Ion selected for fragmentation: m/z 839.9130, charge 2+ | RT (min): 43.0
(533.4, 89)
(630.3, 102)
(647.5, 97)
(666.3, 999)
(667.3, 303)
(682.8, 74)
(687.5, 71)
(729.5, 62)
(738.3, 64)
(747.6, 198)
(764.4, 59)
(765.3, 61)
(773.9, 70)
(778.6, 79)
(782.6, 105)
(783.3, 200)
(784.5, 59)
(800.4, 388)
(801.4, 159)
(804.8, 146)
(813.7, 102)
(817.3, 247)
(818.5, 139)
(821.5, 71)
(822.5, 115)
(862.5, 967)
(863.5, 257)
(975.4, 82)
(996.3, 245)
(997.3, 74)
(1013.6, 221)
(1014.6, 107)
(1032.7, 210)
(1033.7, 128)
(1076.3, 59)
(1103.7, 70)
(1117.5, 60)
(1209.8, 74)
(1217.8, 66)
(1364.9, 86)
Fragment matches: y6+ = 666.3, y7+ = 765.3, y8+ = 862.5, y9+ = 975.4, y10+ = 1032.7, y11+ = 1103.7, y12+ = 1217.8, y13+ = 1364.9, y13++ = 682.8, y14++ = 747.6, y15++ = 783.3, b6+ = 647.5, b8+ = 817.3, b10+ = 1013.6, b12+ = 1209.8, b6-NH3+ = 630.3, b7-NH3+ = 687.5, b8-NH3+ = 800.4, y6+ isotope = 667.3, b8-NH3+ isotope = 801.4, b8+ isotope = 818.5, y8+ isotope = 863.5, b10+ isotope = 1014.6, y10+ isotope = 1033.7
Candidates, best first: {"NAEFNAGLPVPVQHAD": "99%"}
Error: +0.2 ppm | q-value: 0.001 | From protein: Chorismate mutase, putative (ACA1_069820, L8HDT6) | Measured neutral mass: 1677.811 Da | Termini: one end was not made by the enzyme | Order taken from the database: P11-V12, Q13-D16

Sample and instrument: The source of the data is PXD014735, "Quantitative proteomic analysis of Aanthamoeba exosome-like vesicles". The origin of the sample is Acanthamoeba castellanii. Conditions of this sample: strain: ATCC 30010; material: extracellular vesicles from culture supernatant; medium: PYG medium (proteose peptone yeast extract glucose); extract: exosome-like vesicle protein, trypsin digest, desalted. Peptides were generated by digestion with trypsin. Peptides were fragmented with CID and the spectra were recorded on LTQ Orbitrap. Fragment tolerance: 0.5 m/z.